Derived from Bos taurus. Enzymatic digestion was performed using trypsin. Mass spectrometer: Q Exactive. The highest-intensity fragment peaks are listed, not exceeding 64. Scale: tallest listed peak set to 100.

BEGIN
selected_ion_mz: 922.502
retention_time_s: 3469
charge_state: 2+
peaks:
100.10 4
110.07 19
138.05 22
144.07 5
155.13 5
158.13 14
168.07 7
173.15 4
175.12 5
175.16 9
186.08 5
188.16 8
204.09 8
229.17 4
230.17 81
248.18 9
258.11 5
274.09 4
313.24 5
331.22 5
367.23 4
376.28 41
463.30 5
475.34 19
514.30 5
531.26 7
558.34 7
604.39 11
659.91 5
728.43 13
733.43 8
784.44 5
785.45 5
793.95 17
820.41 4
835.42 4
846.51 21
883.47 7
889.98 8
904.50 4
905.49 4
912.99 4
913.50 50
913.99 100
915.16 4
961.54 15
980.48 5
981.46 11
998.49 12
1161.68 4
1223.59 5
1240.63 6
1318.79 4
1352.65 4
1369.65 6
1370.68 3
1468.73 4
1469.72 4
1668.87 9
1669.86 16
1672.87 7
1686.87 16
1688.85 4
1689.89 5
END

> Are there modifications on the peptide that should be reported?
Yep: a TMT 6/10/11-plex tag on K5 and a TMT 6/10/11-plex tag on K11.

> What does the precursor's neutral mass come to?
1842.989 Da, the result of (m/z minus 1.00728) times 2.

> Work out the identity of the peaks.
{"376.28": "y(1) +K(tmt)", "475.34": "y(2) +V", "604.39": "y(3) +E", "733.43": "y(4) +E", "846.51": "y(5) +L", "961.54": "y(6) +D", "1318.79": "y(7) +K(tmt)", "659.91": "y(7) 2+", "728.43": "y(8) 2+ +H", "793.95": "y(9) 2+ +M", "258.11": "b(2) +QE", "883.47": "b(5) +MHK(tmt)", "998.49": "b(6) +D", "1240.63": "b(8) +LE", "1369.65": "b(9) +E", "1468.73": "b(10) +V", "785.45": "y(9)-NH3 2+", "980.48": "b(6)-H2O", "981.46": "b(6)-NH3", "1223.59": "b(8)-NH3", "1352.65": "b(9)-NH3", "913.50": "prec-H2O 2+", "913.99": "prec-NH3 2+", "110.07": "Imm-H", "230.17": "intact tag"}

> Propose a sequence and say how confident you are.
QEMHK(tmt)DLEEVK(tmt)
Probability: 0.99

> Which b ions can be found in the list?
b2, b5, b6, b8, b9 and b10.

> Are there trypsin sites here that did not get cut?
It contains 1, located after K5.